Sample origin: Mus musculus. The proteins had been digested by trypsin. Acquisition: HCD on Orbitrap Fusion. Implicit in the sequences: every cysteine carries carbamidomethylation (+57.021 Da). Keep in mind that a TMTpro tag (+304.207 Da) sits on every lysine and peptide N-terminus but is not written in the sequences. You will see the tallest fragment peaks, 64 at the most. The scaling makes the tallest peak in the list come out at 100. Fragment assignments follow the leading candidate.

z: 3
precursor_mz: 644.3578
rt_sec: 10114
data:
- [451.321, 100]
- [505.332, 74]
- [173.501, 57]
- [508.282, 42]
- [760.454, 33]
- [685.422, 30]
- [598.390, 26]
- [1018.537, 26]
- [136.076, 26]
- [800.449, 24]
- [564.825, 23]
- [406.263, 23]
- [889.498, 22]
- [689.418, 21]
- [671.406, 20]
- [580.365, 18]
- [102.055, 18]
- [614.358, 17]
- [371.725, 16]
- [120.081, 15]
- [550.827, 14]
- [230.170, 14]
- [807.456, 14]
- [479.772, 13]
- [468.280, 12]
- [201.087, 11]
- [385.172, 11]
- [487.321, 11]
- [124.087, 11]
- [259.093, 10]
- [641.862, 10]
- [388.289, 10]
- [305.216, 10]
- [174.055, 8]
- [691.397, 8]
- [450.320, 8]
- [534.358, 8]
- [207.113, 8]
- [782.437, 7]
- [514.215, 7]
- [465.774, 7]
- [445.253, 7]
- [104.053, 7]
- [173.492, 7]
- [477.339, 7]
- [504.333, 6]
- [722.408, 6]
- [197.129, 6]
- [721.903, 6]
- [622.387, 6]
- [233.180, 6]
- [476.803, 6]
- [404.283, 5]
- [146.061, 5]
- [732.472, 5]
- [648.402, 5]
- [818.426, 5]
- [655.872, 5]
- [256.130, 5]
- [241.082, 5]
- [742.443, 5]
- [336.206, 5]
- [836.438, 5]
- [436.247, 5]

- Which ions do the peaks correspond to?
  451.321 y1; 505.332 b2; 760.454 b5; 685.422 y3; 598.390 y2; 1018.537 b7; 800.449 y4; 406.263 b1; 889.498 b6; 689.418 b4; 671.406 b4-H2O; 102.055 Imm-E; 120.081 Imm-F; 201.087 internal AE; 385.172 internal PSAE; 487.321 b2-H2O; 259.093 internal EE; 305.216 tag ion; 782.437 y4-H2O; 514.215 internal PSAEE; 477.339 a2; 197.129 internal VP; 256.130 internal PSA; 241.082 internal EE-H2O; 742.443 b5-H2O

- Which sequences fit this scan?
  TVPSAEELDSFK 99%

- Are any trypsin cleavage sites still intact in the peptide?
  Zero.

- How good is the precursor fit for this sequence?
  Calculated m/z: 644.3588; error: -1.5 ppm.

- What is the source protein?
  Nucleolar and spindle-associated protein 1 (Nusap1, Q9ERH4), residues 2 to 13.